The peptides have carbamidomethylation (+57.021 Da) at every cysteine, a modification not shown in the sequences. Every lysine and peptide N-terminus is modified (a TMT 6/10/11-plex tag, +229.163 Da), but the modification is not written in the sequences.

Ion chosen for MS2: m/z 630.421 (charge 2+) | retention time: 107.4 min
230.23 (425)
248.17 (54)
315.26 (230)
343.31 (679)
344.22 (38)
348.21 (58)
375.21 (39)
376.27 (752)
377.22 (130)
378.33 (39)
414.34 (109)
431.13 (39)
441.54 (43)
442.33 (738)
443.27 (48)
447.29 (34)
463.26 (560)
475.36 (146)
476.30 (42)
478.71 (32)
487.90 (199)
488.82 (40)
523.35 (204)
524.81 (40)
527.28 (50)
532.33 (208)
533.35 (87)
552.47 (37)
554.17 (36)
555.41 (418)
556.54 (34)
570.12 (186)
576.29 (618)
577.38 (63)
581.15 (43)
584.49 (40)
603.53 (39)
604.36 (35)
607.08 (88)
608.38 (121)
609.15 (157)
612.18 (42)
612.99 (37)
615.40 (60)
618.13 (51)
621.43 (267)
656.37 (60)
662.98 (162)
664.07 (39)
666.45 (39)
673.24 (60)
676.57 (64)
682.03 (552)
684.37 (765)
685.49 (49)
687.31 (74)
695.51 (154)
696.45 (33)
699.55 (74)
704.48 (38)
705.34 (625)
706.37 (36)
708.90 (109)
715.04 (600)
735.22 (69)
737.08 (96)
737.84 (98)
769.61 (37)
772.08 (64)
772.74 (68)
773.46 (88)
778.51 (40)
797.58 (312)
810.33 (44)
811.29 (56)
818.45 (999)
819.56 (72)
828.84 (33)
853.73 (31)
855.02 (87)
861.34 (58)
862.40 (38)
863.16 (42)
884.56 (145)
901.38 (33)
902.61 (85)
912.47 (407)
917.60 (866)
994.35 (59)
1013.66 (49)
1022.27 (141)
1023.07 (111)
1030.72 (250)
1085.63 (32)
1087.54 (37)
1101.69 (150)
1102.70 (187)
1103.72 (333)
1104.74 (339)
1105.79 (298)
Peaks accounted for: y5 at 818.45 | y6 at 917.60 | b4 at 684.37 | y1 at 376.27 | b2 at 442.33 | b1 at 343.31 | y4 at 705.34 | y3 at 576.29 | y2 at 463.26 | b3 at 555.41 | b5 at 797.58 | prec-H2O²⁺ at 621.43 | a1 at 315.26 | b6 at 884.56 | y1 iso1 at 377.22 | a2 at 414.34 | y5 iso1 at 819.56 | y3 iso1 at 577.38 | b4 iso1 at 685.49 | b2 iso1 at 443.27 | b4-H2O at 666.45 | y4 iso1 at 706.37 | b3 iso1 at 556.54
Peptide call: LVIEISK 0.99
Formula: C53[13C]8H108N10[15N]2O15
Theoretical neutral mass: 1258.8266 Da
Intensity explained: 51%
Cleavages seen: 6 of 6
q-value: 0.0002
From protein: SET domain-containing protein (PAPYR_1816, A0ABQ8UWG2)
Protein positions: 572-578
Species: Paratrimastix pyriformis
Residues the ladder does not order: none

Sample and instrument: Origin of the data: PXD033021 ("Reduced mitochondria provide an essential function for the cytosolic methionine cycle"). This sample is of Paratrimastix pyriformis origin. Sample conditions: material: cells; tmt channels: differential centrifugation subcellular fractions (LOPIT). Enzymatic digestion was performed using trypsin. Data were collected with CID fragmentation on Orbitrap Fusion. MS2 resolution: low (0.5 m/z tolerance).